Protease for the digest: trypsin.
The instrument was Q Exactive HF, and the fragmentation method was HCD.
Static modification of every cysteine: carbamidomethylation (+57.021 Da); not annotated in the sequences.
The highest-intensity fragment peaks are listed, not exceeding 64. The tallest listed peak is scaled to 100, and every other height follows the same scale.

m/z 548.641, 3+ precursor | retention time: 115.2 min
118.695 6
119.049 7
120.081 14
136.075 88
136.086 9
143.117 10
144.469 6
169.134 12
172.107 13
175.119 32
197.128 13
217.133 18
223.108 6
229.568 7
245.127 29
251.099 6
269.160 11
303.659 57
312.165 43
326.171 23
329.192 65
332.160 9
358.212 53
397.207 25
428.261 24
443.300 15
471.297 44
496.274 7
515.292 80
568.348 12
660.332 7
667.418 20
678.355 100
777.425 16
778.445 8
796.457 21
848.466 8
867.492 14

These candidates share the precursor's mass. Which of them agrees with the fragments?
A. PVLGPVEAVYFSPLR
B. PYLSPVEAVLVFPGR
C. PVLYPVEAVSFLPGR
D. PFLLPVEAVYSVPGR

Result: D, PFLLPVEAVYSVPGR. Counting the matched b and y ions gives 2 for A, 2 for B, 3 for C and 14 for D.

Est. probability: 0.99
Marked peaks:
| m/z | ion |
|---|---|
| 678.355 | y6 |
| 136.075 | immonium Y |
| 515.292 | y5 |
| 329.192 | y3 |
| 358.212 | b3 |
| 471.297 | b4 |
| 312.165 | y3-NH3 |
| 175.119 | y1 |
| 245.127 | b2 |
| 397.207 | int(PVEA) |
| 428.261 | y4 |
| 326.171 | int(PVE) |
| 796.457 | b7 |
| 667.418 | b6 |
| 217.133 | a2 |
| 777.425 | y7 |
| 443.300 | a4 |
| 867.492 | b8 |
| 120.081 | immonium F |
| 197.128 | int(PV) |
| 169.134 | int(PV-CO) |
| 568.348 | b5 |
| 848.466 | y8 |
| 778.445 | b7-H2O |
| 496.274 | int(PVEAV) |